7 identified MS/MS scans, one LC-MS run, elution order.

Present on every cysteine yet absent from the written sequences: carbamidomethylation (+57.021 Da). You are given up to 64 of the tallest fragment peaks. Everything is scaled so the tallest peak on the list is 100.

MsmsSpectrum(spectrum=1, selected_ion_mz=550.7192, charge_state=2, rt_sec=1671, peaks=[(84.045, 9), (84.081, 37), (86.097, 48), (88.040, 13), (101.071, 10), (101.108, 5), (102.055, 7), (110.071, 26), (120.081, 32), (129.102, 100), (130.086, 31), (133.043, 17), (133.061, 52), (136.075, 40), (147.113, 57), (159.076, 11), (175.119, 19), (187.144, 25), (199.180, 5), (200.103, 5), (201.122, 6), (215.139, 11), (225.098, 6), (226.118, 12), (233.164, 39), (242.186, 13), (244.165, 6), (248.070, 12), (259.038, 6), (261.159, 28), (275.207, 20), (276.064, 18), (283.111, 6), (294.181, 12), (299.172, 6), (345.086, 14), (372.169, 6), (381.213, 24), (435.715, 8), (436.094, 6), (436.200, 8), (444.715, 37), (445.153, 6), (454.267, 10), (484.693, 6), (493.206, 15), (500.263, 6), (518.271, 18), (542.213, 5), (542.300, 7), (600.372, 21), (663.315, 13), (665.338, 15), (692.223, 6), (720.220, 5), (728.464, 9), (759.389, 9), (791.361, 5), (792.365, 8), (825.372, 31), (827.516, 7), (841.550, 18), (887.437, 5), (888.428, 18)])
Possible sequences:
1. DCCFHSFK [0.99]
Modifications: only the fixed ones
Bonds covered: 7 of 7
Annotation:
y1-H2O: 129.102
y1: 147.113
imm K-NH3: 84.081
imm F: 120.081
y6: 825.372
y1-NH3: 130.086
imm H: 110.071
y3: 381.213
b2: 276.064
y4: 518.271
imm C(cam): 133.043
y7^2+: 493.206
y5: 665.338
a1: 88.040
y2: 294.181
a2: 248.070
internal-FHS: 372.169
y7-NH3^2+: 484.693
b3: 436.094
y4-H2O: 500.263
a5: 692.223
imm K: 101.108
b5: 720.220

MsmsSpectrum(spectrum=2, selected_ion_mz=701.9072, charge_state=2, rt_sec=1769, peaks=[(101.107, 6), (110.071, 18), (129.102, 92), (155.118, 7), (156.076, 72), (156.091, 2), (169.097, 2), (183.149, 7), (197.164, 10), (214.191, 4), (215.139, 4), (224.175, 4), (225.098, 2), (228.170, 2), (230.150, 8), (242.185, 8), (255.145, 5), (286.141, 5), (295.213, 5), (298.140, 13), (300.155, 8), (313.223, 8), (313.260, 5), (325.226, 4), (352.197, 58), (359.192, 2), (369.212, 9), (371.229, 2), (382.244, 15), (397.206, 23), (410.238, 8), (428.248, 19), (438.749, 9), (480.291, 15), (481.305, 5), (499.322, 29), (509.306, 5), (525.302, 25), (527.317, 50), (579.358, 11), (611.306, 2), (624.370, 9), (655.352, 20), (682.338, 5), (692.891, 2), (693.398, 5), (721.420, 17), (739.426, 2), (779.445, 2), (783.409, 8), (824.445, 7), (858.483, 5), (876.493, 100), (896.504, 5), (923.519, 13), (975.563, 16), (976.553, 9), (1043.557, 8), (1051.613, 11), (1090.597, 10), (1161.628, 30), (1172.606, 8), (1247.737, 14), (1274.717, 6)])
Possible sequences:
1. KIADVPAEVKPVH [0.99]
Modifications: none
Bonds covered: 11 of 12
Annotation:
y8: 876.493
y1: 156.076
y3: 352.197
b5: 527.317
y11: 1161.628
a5: 499.322
internal-PAEVK: 525.302
internal-VPAE: 397.206
b4: 428.248
imm H: 110.071
y9: 975.563
y4: 480.291
b12: 1247.737
internal-PAE: 298.140
b9: 923.519
b10: 1051.613
y5: 579.358
y10: 1090.597
b6: 624.370
y8^2+: 438.749
b4-H2O: 410.238
internal-IAD: 300.155
b2: 242.185
b3: 313.223
b8: 824.445
y12: 1274.717
a1: 101.107
b3-H2O: 295.213
b5-H2O: 509.306
y8-H2O: 858.483
y2: 255.145
internal-ADV: 286.141
p-NH3^2+: 693.398
b2-H2O: 224.175
a2: 214.191
internal-VKP: 325.226
internal-VK: 228.170
p-H2O^2+: 692.891
internal-PA: 169.097
y7: 779.445

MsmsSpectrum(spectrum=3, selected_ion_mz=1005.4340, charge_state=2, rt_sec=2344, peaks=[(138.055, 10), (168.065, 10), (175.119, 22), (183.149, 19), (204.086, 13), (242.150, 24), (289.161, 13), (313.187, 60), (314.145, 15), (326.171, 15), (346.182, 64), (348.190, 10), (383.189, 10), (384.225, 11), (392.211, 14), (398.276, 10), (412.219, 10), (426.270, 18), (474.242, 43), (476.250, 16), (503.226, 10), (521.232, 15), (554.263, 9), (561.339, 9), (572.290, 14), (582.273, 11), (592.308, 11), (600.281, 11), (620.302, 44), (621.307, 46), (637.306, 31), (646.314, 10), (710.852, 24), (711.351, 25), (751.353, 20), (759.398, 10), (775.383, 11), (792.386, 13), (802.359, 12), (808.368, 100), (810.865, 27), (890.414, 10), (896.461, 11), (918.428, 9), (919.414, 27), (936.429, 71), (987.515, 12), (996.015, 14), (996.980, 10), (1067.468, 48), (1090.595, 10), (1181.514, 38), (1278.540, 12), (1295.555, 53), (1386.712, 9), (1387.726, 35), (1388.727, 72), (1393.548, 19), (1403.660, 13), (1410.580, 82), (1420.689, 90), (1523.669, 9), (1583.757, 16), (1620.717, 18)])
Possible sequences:
1. GMSGGPIDNNMQGNYQGNR [0.99]
Modifications: none
Bonds covered: 14 of 18
Annotation:
y7: 808.368
y12: 1410.580
y8: 936.429
y3: 346.182
y11: 1295.555
y9: 1067.468
y4: 474.242
y10: 1181.514
y5: 637.306
y14^2+: 810.865
y1: 175.119
y6: 751.353
y12-NH3: 1393.548
y14: 1620.717
internal-PID: 326.171
a7: 572.290
y2: 289.161
b7: 600.281
b7-H2O: 582.273
internal-GPID: 383.189
y13: 1523.669

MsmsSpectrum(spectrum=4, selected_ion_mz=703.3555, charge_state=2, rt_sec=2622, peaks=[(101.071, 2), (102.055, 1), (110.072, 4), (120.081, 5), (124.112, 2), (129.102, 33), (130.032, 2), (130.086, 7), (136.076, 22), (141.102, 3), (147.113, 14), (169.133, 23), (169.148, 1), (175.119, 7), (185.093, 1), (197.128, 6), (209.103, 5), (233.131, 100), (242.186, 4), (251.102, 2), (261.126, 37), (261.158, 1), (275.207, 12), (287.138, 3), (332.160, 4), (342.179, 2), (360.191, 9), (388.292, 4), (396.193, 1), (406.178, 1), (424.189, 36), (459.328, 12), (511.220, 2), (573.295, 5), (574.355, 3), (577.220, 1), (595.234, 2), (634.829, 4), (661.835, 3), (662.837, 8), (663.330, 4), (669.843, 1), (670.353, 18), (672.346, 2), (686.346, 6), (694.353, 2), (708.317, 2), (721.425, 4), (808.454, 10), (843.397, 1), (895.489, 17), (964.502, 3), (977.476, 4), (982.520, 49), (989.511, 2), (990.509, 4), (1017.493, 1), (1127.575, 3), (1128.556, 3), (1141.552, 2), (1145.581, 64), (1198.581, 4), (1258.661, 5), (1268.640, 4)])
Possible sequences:
1. M(ox)LYSSSFDALKK [0.99]
Modifications: oxidation on M1
Bonds covered: 11 of 11
Annotation:
a2: 233.131
y10: 1145.581
y9: 982.520
b2: 261.126
b3: 424.189
y1-H2O: 129.102
imm Y: 136.076
y8: 895.489
y1: 147.113
y2: 275.207
y4: 459.328
y7: 808.454
b3-CH4SO: 360.191
y1-NH3: 130.086
b2-CH4SO: 197.128
y10^2+: 573.295
y11: 1258.661
imm F: 120.081
y6: 721.425
internal-LK: 242.186
y3: 388.292
y9-H2O: 964.502
y5: 574.355
y10-H2O: 1127.575
y10-NH3: 1128.556
p-H2O^2+: 694.353
b4: 511.220
internal-YS: 251.102
b3-H2O: 406.178
a3: 396.193

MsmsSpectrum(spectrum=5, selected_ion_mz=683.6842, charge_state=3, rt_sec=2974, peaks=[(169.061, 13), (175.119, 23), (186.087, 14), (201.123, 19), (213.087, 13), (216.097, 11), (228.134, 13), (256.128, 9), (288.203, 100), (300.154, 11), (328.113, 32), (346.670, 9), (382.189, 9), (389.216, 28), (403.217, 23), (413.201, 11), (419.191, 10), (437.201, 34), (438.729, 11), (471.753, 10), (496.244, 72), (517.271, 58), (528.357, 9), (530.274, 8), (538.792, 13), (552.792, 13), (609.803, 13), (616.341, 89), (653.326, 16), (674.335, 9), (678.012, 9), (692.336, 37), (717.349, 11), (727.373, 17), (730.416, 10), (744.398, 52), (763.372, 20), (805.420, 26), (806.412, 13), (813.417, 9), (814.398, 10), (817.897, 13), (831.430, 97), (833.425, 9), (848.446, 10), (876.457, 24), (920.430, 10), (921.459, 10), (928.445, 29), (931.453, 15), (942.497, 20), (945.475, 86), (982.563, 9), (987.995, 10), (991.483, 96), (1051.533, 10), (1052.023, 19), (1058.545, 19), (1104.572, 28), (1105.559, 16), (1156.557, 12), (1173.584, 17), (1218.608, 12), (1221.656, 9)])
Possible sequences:
1. KRDYEIADLNSQVNDLR [0.99]
Modifications: none
Bonds covered: 11 of 16
Annotation:
y2: 288.203
y7: 831.430
b8: 991.483
y5: 616.341
y8: 945.475
b8^2+: 496.244
y4: 517.271
y6: 744.398
b5: 692.336
y8-NH3: 928.445
b9: 1104.572
b6: 805.420
b7: 876.457
y1: 175.119
b6^2+: 403.217
y10: 1173.584
y6-NH3: 727.373
b11^2+: 653.326
b10^2+: 609.803
b9^2+: 552.792
internal-LN: 228.134
y10-NH3: 1156.557
b10: 1218.608
internal-SQ: 216.097
b12^2+: 717.349
internal-IAD: 300.154
b7^2+: 438.729
y7-NH3: 814.398
p-NH3^3+: 678.012
b5^2+: 346.670
y7-H2O: 813.417

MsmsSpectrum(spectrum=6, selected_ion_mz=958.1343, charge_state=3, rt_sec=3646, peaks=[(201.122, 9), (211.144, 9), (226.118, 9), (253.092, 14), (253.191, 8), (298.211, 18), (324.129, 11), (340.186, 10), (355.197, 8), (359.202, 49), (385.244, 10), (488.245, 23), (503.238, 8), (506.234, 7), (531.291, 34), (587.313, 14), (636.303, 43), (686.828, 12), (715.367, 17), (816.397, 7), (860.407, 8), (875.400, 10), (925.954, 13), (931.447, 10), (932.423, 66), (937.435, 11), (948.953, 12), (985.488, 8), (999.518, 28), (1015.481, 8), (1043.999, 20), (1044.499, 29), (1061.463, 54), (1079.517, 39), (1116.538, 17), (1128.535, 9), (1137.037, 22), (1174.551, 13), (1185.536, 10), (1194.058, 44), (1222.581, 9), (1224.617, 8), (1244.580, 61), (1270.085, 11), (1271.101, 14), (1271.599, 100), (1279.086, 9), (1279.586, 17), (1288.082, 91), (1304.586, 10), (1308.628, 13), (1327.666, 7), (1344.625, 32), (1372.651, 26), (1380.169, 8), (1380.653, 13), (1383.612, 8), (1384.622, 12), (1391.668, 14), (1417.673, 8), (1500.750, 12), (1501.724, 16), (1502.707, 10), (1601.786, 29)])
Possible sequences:
1. LALSTNDAGRPQFETPIEGCQVEPSR [0.99]
Modifications: only the fixed ones
Bonds covered: 21 of 25
Annotation:
y11: 1271.599
y23^2+: 1288.082
y8: 932.423
y22^2+: 1244.580
y9: 1061.463
y3: 359.202
y21^2+: 1194.058
y11^2+: 636.303
b20^2+: 1079.517
y24^2+: 1344.625
y18^2+ isotope: 1044.499
b15: 1601.786
b10: 999.518
y12: 1372.651
y4: 488.245
y20^2+: 1137.037
y18^2+: 1043.999
b3: 298.211
b7: 715.367
y23-NH3^2+: 1279.586
y5: 587.313
y10: 1174.551
b14: 1500.750
y12^2+: 686.828
y16^2+: 937.435
y7: 875.400
b4: 385.244
internal-PIE: 340.186
y21-NH3^2+: 1185.536
y20-NH3^2+: 1128.535
y23-H2O^2+: 1279.086
internal-PI: 211.144
internal-LS: 201.122
internal-PQ: 226.118
y25^2+: 1380.169
y17^2+: 1015.481
b12: 1224.617

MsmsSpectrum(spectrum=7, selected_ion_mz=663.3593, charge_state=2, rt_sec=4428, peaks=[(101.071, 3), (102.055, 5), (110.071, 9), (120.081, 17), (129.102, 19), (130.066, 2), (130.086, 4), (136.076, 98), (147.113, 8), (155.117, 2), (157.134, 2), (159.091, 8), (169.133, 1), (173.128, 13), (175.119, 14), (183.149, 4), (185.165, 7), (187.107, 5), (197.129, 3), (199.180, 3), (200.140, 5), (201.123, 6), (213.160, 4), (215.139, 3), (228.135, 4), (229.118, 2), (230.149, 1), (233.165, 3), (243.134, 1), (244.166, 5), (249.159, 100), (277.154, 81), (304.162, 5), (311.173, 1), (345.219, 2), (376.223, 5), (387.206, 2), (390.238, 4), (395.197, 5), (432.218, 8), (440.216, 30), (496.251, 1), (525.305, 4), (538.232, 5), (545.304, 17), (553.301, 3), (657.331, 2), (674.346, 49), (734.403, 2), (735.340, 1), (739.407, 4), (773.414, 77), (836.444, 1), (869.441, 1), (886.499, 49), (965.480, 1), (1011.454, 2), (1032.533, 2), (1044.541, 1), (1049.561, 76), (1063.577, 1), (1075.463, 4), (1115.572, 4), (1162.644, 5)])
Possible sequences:
1. YLYLVELQER [0.99]
Modifications: none
Bonds covered: 9 of 9
Annotation:
a2: 249.159
imm Y: 136.076
b2: 277.154
y6: 773.414
y8: 1049.561
y5: 674.346
y7: 886.499
b3: 440.216
y4: 545.304
y1: 175.119
y3: 432.218
internal-LV-CO: 185.165
internal-VE-CO: 201.123
imm E: 102.055
y9: 1162.644
y2: 304.162
internal-YLV: 376.223
internal-LV: 213.160
a4: 525.305
internal-LYL: 390.238
imm Q: 101.071
internal-EL-CO: 215.139
b4: 553.301
y8-NH3: 1032.533
internal-VE: 229.118
internal-EL: 243.134

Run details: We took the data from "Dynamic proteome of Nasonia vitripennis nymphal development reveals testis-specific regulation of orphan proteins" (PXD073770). The sample was prepared from Nasonia vitripennis. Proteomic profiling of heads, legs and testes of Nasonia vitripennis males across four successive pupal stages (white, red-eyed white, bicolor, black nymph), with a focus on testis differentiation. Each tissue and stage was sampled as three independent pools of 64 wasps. Proteins were digested with trypsin. Analysis was carried out on Q Exactive HF.